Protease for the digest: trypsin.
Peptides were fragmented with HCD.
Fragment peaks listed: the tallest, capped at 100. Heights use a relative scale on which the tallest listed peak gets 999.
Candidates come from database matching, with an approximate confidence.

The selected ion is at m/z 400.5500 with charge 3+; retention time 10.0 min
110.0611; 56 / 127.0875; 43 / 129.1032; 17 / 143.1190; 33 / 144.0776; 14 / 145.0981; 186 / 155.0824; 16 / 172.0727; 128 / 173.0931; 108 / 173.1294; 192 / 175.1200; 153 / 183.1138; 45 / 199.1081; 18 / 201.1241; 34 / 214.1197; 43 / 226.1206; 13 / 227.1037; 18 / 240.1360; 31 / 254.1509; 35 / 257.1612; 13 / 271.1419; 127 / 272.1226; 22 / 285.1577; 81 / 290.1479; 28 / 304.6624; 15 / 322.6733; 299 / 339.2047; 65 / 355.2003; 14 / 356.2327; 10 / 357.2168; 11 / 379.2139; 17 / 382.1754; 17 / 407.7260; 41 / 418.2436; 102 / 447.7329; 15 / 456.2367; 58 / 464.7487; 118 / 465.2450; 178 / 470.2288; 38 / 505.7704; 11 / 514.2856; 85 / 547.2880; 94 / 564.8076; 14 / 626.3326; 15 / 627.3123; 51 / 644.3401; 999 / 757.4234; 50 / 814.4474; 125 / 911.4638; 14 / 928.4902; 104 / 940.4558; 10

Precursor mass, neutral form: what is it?
1198.628 Da, i.e. (m/z − 1.00728) × 3.

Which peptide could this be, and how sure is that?
ATVNGLPEKDR
Confidence: 90%

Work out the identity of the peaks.
144.0776 int(NG-CO)
145.0981 a2
155.0824 b2-H2O
172.0727 int(NG)
173.0931 b2
173.1294 int(TV-CO)
175.1200 y1
183.1138 int(TV-H2O)
199.1081 int(PE-CO)
201.1241 int(TV)
214.1197 int(VN)
227.1037 int(PE)
254.1509 b3-H2O
271.1419 int(VNG)
285.1577 int(NGL)
290.1479 y2
322.6733 y5++
355.2003 int(PEK)
379.2139 y6++
407.7260 y7++
418.2436 y3
456.2367 y8-NH3++
464.7487 y8++
470.2288 int(PEKD)
505.7704 y9-NH3++
514.2856 y9++
547.2880 y4
564.8076 y10++
626.3326 y5-H2O
627.3123 y5-NH3
644.3401 y5
757.4234 y6
814.4474 y7
911.4638 y8-NH3
928.4902 y8

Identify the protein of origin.
Leukocyte-associated immunoglobulin-like receptor 1 (LAIR1, Q6GTX8), residues 224 to 234.